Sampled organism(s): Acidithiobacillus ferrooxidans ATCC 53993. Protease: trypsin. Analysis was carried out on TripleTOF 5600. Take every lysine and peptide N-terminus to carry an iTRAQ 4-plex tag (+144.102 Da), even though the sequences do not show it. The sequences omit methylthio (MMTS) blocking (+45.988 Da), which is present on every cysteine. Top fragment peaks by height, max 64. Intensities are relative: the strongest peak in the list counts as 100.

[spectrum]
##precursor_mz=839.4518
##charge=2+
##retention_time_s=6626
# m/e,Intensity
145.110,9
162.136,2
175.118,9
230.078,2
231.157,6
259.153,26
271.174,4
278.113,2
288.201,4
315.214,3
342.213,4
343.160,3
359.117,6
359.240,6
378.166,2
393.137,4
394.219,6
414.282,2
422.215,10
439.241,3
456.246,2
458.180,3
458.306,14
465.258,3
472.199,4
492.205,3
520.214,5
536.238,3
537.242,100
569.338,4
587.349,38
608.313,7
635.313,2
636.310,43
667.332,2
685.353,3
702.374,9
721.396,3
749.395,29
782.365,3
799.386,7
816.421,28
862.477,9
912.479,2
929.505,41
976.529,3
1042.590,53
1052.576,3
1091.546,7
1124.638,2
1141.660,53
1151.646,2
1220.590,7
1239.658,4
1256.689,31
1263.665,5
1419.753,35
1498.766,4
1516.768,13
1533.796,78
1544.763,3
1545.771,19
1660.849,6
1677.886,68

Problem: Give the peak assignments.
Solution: {"175.118": "y1 +R", "288.201": "y2 +L", "359.240": "y3 +A", "458.306": "y4 +V", "587.349": "y5 +E", "702.374": "y6 +D", "816.421": "y7 +N", "929.505": "y8 +L", "465.258": "y8^2", "1042.590": "y9 +L", "1141.660": "y10 +V", "1256.689": "y11 +D", "1419.753": "y12 +Y", "259.153": "b1 +N", "422.215": "b2 +Y", "537.242": "b3 +D", "636.310": "b4 +V", "749.395": "b5 +L", "862.477": "b6 +L", "976.529": "b7 +N", "1091.546": "b8 +D", "1220.590": "b9 +E", "271.174": "y2-NH3", "342.213": "y3-NH3", "569.338": "y5-H2O", "685.353": "y6-NH3", "799.386": "y7-NH3", "912.479": "y8-NH3", "456.246": "y8-H2O^2", "1124.638": "y10-NH3", "1239.658": "y11-NH3", "520.214": "b3-NH3", "231.157": "a1", "394.219": "a2", "608.313": "a4", "721.396": "a5", "1677.886": "prec", "230.078": "int. ND", "343.160": "int. LND", "359.117": "int. NDE", "378.166": "int. YDV", "145.110": "intact tag"}

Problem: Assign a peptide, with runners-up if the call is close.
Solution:
1) NYDVLLNDEVALR (secure, 99%)

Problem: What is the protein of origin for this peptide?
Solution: Thioredoxin peroxidase (DN052_02080, A0A2W1KHJ0), residues 114 to 126; it is shared, with other genes numbering 1.

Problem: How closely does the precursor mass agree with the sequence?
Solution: A theoretical m/z of 839.4500 puts the error at +2.1 ppm.